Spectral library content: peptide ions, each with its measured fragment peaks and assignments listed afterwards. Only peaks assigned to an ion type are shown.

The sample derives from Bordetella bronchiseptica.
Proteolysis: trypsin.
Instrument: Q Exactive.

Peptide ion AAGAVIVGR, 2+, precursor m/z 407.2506
175.119 | 100 y1
115.087 | 40 a2
200.103 | 32 b3
671.421 | 31 y7
444.293 | 31 y4
143.082 | 30 b2
158.093 | 26 y1-NH3
543.363 | 21 y5
331.209 | 14 y3
112.087 | 13 immonium R-NH3
232.141 | 10 y2
228.134 | 10 internal-GAV
314.182 | 9 y3-NH3
271.140 | 8 b4
215.114 | 6 y2-NH3
Reliability: almost certain, 99%

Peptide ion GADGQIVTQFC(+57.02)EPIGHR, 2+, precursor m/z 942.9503
1244.582 | 100 y10
1343.644 | 76 y11
175.118 | 68 y1
101.071 | 57 a2
301.115 | 49 b4
129.066 | 47 b2
1015.480 | 43 y8
120.081 | 42 immonium F
1143.538 | 38 y9
579.337 | 37 y5
429.172 | 33 b5
868.406 | 29 y7
186.087 | 26 internal-GQ
1457.725 | 23 y12+i
244.092 | 23 b3
1456.719 | 21 y12
283.107 | 15 b4-H2O
411.163 | 14 b5-H2O
201.123 | 14 internal-VT
412.145 | 14 b5-NH3
369.199 | 14 y3
525.230 | 13 b6-NH3
514.260 | 12 a6
173.055 | 12 internal-DG
110.071 | 12 immonium H
216.097 | 11 a3
708.380 | 11 y6
542.258 | 11 b6
562.311 | 10 y5-NH3
299.170 | 10 internal-GQI
Reliability: almost certain, 99%

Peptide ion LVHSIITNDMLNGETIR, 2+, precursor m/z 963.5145
110.072 | 100 immonium H
350.220 | 50 b3
175.119 | 37 y1
1263.606 | 35 y11
225.098 | 30 internal-HS
437.254 | 28 b4
1376.692 | 26 y12
532.322 | 21 b5-H2O
419.239 | 18 b4-H2O
1489.762 | 18 y13
933.478 | 17 y8
1576.811 | 15 y14
1162.551 | 15 y10
338.184 | 11 internal-HSI
185.165 | 9 a2
213.159 | 9 b2
332.208 | 8 b3-H2O
207.088 | 8 internal-HS-H2O
550.334 | 8 b5
663.423 | 8 b6
1048.513 | 7 y9
389.255 | 7 y3
228.135 | 6 internal-LN
Reliability: almost certain, 99%

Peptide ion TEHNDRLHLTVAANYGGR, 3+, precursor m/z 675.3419
110.072 | 100 immonium H
708.342 | 45 y7
908.459 | 44 y9
175.119 | 35 y1
136.076 | 25 immonium Y
807.412 | 21 y8
637.306 | 20 y6
251.150 | 15 internal-LH
452.222 | 13 y4
171.113 | 12 internal-VA
1021.534 | 12 y10
158.092 | 12 y1-NH3
203.101 | 11 a2
215.139 | 11 internal-LT
600.796 | 11 b10-NH3²⁺
897.457 | 10 y16²⁺
102.056 | 9 immonium E
112.087 | 9 immonium R-NH3
828.933 | 9 y15²⁺
566.268 | 9 y5
213.088 | 7 b2-H2O
368.157 | 7 b3
Reliability: almost certain, 99%